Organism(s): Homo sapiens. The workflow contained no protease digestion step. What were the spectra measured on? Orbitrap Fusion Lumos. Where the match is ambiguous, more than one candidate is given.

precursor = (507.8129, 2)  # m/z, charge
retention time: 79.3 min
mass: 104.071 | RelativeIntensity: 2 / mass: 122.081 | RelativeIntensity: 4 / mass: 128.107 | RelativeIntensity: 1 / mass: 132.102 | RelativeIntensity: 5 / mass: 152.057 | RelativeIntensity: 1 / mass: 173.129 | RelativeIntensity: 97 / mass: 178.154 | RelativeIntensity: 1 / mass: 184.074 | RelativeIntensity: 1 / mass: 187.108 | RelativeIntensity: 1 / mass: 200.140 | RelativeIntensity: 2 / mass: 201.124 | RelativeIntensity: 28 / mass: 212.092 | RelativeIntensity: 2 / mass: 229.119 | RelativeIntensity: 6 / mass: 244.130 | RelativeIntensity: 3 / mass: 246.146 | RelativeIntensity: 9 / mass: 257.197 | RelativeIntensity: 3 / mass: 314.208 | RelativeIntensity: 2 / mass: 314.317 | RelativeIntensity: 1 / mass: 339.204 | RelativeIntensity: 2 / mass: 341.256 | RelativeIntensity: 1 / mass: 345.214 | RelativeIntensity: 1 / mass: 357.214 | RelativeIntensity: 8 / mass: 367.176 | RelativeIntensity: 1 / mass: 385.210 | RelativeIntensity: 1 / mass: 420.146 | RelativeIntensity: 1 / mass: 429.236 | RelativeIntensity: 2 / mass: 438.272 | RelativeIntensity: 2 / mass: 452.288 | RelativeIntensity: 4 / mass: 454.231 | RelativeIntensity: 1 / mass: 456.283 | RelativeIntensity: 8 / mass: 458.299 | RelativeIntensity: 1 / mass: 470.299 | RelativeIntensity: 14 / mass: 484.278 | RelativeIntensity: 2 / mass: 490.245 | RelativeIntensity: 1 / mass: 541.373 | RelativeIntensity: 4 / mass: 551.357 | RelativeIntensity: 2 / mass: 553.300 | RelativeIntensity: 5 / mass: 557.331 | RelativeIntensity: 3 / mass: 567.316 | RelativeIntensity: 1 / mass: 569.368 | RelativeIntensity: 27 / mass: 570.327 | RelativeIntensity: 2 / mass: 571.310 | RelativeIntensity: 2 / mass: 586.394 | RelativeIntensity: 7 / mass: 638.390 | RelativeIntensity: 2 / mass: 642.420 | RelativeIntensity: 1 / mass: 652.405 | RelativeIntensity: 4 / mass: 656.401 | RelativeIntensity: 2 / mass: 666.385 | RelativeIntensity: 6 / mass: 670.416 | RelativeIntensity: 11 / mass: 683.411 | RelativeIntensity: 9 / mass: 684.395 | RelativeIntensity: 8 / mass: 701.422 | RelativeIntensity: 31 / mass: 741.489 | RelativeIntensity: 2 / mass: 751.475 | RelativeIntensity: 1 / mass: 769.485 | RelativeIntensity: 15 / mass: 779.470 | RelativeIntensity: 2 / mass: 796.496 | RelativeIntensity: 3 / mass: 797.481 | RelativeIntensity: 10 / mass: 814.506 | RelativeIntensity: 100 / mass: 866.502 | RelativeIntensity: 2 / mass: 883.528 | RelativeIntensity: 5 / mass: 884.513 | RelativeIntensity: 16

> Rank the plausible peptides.
- SIIDKLVNI	0.99

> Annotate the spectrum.
mz,ion
132.102,y1
173.129,a2
201.124,b2
229.119,y2-NH3
244.130,internal DK
246.146,y2
314.208,b3
341.256,internal KLV
345.214,y3
357.214,internal IDK
429.236,b4
456.283,internal DKLV
458.299,y4
470.299,internal IIDK
557.331,b5
569.368,y5-NH3
586.394,y5
642.420,a6
652.405,b6-H2O
670.416,b6
683.411,y6-H2O
684.395,y6-NH3
701.422,y6
741.489,a7
751.475,b7-H2O
769.485,b7
796.496,y7-H2O
797.481,y7-NH3
814.506,y7
866.502,b8-NH3
883.528,b8